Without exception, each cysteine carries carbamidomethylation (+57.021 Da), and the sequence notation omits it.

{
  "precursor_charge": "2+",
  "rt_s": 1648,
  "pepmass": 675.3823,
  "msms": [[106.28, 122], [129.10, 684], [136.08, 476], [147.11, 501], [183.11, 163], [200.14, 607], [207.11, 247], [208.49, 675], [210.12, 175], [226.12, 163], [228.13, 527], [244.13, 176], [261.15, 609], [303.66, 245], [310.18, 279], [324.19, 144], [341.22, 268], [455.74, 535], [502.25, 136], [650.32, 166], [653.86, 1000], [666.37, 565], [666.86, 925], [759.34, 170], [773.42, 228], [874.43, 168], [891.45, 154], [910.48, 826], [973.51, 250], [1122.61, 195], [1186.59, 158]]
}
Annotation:
147.11: y1 +K
261.15: y2 +N
773.42: y7
910.48: y8 +H
455.74: y8++
1122.61: y10 +LV
228.13: b2 +QV
341.22: b3 +L
129.10: y1-H2O
244.13: y2-NH3
210.12: b2-H2O
324.19: b3-NH3
874.43: b8-NH3
973.51: b9-NH3
200.14: a2
666.37: parent-H2O++
666.86: parent-NH3++
Best match: QVLVHDAQVVNK (99%)
Mods: none
Molecular formula: C59H100N18O18
Theoretical neutral mass: 1348.7463 Da
Precursor mass error: +2.8 ppm
Share of listed intensity explained: 64%
Bonds covered: 6 of 11

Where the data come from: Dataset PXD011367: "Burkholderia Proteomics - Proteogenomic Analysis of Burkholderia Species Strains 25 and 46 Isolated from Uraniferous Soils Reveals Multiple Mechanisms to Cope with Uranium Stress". The material is from Burkholderia sp. H5.7(2011). Sample conditions: strain: SRS-46; genome: SAMN08567954; material: cells; treatment: untreated (no uranium); dose: 0 µM uranium; time: 1 day; medium: 4 M medium with 0.04% yeast extract. Enzymatic digestion was performed using trypsin. The peptides were measured on Q Exactive.